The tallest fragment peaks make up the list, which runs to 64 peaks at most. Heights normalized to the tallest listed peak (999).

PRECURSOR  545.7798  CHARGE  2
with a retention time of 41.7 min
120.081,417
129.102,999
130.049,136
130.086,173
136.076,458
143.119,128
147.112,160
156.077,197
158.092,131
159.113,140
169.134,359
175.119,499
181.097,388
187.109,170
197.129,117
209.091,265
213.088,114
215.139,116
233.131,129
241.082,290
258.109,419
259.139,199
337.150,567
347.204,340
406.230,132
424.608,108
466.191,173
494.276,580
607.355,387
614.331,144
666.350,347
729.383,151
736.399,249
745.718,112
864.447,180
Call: EPQELFATR
How sure: secure
Also possible: none close
Modified residues: none
Precursor error: -0.4 ppm
Backbone bonds with an ion: 5 of 8
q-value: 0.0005
Observed mass: 1089.545 Da
Peptide ends: one end was not made by the enzyme
Order not shown by the fragments: E1-Q3, A7-T8
Annotation:
* 175.119 = y1
* 347.204 = y3
* 494.276 = y4
* 607.355 = y5
* 736.399 = y6
* 158.092 = y1-NH3
* 259.139 = y2-NH3
* 209.091 = b2-H2O
* 337.150 = b3-H2O
* 466.191 = b4-H2O
* 258.109 = int. QE
* 120.081 = imm. F

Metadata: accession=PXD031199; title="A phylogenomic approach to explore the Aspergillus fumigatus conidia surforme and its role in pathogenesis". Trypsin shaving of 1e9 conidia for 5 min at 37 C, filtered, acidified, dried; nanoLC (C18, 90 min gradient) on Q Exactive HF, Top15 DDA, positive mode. The digesting enzyme was trypsin. The data come from Q Exactive HF.